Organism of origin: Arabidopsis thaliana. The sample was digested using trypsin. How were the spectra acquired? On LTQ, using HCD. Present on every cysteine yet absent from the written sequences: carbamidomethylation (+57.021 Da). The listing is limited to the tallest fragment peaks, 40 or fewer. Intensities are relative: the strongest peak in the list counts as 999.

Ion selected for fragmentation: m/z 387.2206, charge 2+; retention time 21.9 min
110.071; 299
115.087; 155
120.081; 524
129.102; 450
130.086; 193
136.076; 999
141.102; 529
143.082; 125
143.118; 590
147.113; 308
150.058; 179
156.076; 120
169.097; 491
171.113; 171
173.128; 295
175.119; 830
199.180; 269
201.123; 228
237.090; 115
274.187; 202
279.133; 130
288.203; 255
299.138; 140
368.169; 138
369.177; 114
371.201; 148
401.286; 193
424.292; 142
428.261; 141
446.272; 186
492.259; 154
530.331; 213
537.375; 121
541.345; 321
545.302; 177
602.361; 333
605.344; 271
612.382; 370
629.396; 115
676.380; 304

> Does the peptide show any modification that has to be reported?
Yes, the peptide has oxidation on M5.

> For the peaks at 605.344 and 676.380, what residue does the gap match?
That is a gap of 71.036, so it matches alanine (A) (residue mass 71.037).

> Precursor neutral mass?
Take the m/z, subtract 1.00728, multiply what remains by 2, and you get 772.427 Da.

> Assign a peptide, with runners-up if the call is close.
PALVM[Oxidation]AR
P(correct): 98%

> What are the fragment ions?
y1 (175.119) | y4 (492.259) | y5 (605.344) | y6 (676.380) | b2 (169.097) | y4-64 (428.261) | y5-64 (541.345) | y6-64 (612.382) | a2 (141.102)